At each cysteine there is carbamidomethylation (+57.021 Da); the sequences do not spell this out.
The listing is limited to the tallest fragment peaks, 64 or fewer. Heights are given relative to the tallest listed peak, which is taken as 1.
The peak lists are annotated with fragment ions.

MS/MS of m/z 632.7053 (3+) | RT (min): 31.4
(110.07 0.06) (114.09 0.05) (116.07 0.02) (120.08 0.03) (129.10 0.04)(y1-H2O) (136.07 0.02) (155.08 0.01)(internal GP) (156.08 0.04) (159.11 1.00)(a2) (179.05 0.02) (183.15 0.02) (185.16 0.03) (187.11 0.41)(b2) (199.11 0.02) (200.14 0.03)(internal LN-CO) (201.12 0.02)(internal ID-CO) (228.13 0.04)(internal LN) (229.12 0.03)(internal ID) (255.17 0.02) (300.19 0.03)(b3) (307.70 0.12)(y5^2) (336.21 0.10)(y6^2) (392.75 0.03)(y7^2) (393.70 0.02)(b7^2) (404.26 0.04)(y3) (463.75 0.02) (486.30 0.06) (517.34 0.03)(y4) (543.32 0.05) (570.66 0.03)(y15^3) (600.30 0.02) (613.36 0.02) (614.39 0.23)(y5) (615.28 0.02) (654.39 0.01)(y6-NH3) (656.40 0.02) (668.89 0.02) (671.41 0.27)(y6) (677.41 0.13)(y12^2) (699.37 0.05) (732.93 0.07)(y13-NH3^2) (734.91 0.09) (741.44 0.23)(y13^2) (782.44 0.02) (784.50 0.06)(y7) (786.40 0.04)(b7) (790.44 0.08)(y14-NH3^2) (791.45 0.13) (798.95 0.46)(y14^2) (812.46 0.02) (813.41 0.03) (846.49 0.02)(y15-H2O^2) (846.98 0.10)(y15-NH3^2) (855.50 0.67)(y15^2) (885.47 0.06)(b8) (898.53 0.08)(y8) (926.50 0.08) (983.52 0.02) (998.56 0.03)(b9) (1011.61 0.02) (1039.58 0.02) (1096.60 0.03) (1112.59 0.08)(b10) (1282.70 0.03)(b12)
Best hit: SVIDQSRVLNLGPITRK (0.99)
Mods: none
Calculated monoisotopic mass: 1895.0952 Da
Precursor mass error: -0.6 ppm
From protein: Uromodulin (UMOD, P07911)
Protein positions: 591-607
Species: Homo sapiens
Observed mass: 1895.094 Da
Order not shown by the fragments: S1-V2, S6-R7, T15-K17

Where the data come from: Source species: Homo sapiens. Recorded for this sample: material: urine; clinical group: healthy; extract: endogenous peptide fraction (ultrafiltrate); fraction: fraction 7-9; method: LC-MS/MS, Q Exactive. The data were collected using HCD fragmentation.